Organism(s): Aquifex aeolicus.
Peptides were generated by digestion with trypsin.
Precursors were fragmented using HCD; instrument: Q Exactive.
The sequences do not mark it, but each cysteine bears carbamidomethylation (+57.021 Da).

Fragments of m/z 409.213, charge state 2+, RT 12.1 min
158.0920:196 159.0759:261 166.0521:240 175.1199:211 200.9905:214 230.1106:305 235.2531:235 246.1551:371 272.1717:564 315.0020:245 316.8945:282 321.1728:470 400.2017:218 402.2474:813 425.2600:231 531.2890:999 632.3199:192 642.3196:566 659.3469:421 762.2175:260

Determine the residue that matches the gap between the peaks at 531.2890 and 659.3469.
With a residue mass of 128.0586, glutamine (Q) matches the gap of 128.0579.

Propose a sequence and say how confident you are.
GTQEGVAR [firm, 99%]

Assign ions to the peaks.
158.0920 [y1-NH3], 159.0759 [b2], 175.1199 [y1], 246.1551 [y2], 321.1728 [y6-H2O++], 400.2017 [parent-H2O++], 402.2474 [y4], 531.2890 [y5], 642.3196 [y6-NH3], 659.3469 [y6]